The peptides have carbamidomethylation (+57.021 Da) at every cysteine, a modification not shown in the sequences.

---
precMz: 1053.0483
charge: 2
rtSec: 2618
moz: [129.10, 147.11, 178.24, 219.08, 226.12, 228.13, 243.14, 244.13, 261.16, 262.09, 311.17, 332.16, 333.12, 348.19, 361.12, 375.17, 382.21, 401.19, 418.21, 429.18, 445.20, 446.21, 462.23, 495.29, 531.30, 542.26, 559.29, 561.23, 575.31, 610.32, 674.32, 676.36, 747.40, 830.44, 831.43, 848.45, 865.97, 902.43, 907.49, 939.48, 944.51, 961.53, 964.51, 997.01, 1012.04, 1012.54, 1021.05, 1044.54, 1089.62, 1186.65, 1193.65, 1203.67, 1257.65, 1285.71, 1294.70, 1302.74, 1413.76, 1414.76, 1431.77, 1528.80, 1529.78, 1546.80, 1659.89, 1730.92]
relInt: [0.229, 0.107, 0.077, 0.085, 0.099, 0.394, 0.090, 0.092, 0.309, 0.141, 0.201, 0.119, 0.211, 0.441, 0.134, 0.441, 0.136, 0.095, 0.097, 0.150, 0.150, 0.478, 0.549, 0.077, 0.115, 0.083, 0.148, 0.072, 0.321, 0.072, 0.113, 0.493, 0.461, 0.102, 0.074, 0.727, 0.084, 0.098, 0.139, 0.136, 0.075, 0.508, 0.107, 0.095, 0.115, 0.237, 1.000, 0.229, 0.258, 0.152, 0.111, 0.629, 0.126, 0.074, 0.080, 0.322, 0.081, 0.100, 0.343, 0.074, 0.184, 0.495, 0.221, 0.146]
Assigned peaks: 147.11: y1 +K | 261.16: y2 +N | 348.19: y3 +S | 462.23: y4 +N | 575.31: y5 +L | 676.36: y6 +T | 747.40: y7 +A | 848.45: y8 +T | 961.53: y9 +L | 1089.62: y10 +K | 1203.67: y11 +N | 1302.74: y12 +V | 1431.77: y13 +E | 1546.80: y14 +D | 1659.89: y15 +L | 830.44: y15^2+ | 1730.92: y16 +A | 865.97: y16^2+ | 939.48: y17^2+ +M(ox) | 228.13: b2 +LN | 375.17: b3 +M(ox) | 446.21: b4 +A | 559.29: b5 +L | 674.32: b6 +D | 902.43: b8 +EV | 1257.65: b11 +NKL | 129.10: y1-18 | 243.14: y2-18 | 244.13: y2-17 | 445.20: y4-17 | 944.51: y9-17 | 1186.65: y11-17 | 1285.71: y12-17 | 1413.76: y13-18 | 1414.76: y13-17 | 1528.80: y14-18 | 1529.78: y14-17 | 907.49: y17-64^2+ | 311.17: b3-64 | 382.21: b4-64 | 429.18: b4-17 | 495.29: b5-64 | 542.26: b5-17 | 610.32: b6-64 | 1193.65: b11-64 | 1294.70: b12-64 | 418.21: a4 | 531.30: a5 | 1021.05: precursor-64^2+ | 1044.54: precursor-17^2+ | 219.08: int M(ox)A | 262.09: int NM(ox) | 332.16: int M(ox)AL | 333.12: int NM(ox)A
Peptide call: LNM(ox)ALDEVNKLTATLNSNK
Probability: 99%
Mods: oxidation on M3
Matched intensity: 92%
Bonds covered: 17 of 18
Precursor neutral mass: 2104.082 Da
Order not fixed by the main ion series: L1-N2

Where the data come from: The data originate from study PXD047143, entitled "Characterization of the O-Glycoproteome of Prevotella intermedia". organism=Prevotella intermedia ATCC 25611 = DSM 20706. The sample: strain: ATCC 25611. Proteins were proteolysed with trypsin. Spectrometer: Orbitrap Fusion Lumos.